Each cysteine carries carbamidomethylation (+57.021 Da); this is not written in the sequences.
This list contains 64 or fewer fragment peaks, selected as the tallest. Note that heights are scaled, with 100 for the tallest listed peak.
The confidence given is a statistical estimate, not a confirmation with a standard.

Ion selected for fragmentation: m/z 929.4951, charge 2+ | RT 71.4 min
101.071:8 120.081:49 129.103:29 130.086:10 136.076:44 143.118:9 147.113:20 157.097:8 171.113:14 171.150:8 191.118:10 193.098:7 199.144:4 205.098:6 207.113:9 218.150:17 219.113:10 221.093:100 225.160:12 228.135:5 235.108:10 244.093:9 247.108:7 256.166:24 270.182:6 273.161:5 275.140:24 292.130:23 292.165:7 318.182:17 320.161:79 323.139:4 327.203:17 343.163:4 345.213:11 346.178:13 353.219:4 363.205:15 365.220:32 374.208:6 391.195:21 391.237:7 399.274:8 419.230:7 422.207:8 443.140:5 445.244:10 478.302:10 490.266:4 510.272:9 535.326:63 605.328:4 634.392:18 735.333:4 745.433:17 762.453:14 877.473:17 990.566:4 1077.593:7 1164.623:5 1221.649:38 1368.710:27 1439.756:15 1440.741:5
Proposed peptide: YGVVAFGSSLDQVGLFAK - very strong
Molecular formula: C87H132N20O25; Calculated monoisotopic mass: 1856.9672 Da; Bond coverage: 16 of 17; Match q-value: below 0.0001
Ions assigned: 147.113 = y1, 218.150 = y2, 365.220 = y3, 478.302 = y4, 535.326 = y5, 634.392 = y6, 762.453 = y7, 877.473 = y8, 990.566 = y9, 1077.593 = y10, 1164.623 = y11, 1221.649 = y12, 1368.710 = y13, 1439.756 = y14, 221.093 = b2, 320.161 = b3, 419.230 = b4, 490.266 = b5, 129.103 = y1-18, 130.086 = y1-17, 745.433 = y7-17, 193.098 = a2, 292.165 = a3, 391.237 = a4, 143.118 = internal-VA-28, 157.097 = internal-GV, 171.113 = internal-VA, 171.150 = internal-VV-28, 191.118 = internal-AF-28, 199.144 = internal-VV, 205.098 = internal-FG, 219.113 = internal-AF, 228.135 = internal-QV, 244.093 = internal-DQ, 256.166 = internal-GVV, 270.182 = internal-VVA, 292.130 = internal-FGS, 318.182 = internal-VAF, 327.203 = internal-GVVA, 343.163 = internal-DQV, 101.071 = imm Q, 120.081 = imm F, 136.076 = imm Y

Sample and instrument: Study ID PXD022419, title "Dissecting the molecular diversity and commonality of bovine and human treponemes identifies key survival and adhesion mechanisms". The sample: material: cell pellet. The protein sample was treated with trypsin for digestion. MS instrument: Q Exactive.